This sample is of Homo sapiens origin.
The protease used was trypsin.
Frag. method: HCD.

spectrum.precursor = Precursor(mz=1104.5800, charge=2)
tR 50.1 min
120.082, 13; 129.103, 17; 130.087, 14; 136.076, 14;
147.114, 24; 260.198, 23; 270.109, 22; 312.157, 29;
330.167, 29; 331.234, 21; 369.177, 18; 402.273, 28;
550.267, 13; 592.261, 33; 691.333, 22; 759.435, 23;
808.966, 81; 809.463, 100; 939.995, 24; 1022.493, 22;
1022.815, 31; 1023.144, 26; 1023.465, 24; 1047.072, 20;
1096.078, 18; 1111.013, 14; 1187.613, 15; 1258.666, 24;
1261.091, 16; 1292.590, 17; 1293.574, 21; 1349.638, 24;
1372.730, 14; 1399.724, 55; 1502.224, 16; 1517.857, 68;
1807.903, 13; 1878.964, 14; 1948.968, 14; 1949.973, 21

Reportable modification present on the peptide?
Modifications to report: none.

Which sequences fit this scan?
- DTIFDVPVERVQPFYAALK - good, 90%

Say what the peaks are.
120.082 [immonium F]; 129.103 [y1-H2O]; 130.087 [y1-NH3]; 136.076 [immonium Y]; 147.114 [y1]; 260.198 [y2]; 312.157 [b3-H2O]; 330.167 [b3]; 331.234 [y3]; 402.273 [y4]; 550.267 [int. PFYAA]; 592.261 [b5]; 691.333 [b6]; 759.435 [y13(2+)]; 808.966 [y14(2+)]; 809.463 [y7]; 1047.072 [y18(2+)]; 1096.078 [precursor-NH3(2+)]; 1399.724 [b12]; 1517.857 [y13]; 1948.968 [b17]; 1949.973 [b17 M+1]

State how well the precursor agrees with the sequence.
The m/z calculates to 1104.5886, so the error is -7.8 ppm.

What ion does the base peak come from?
Identity of m/z 809.463: y7 - the last 7 residues (PFYAALK), charge 1+.

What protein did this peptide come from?
Gamma-butyrobetaine dioxygenase (BBOX1, O75936), residues 297 to 315.

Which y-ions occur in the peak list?
y1, y2, y3, y4, y7, y13, y14 and y18.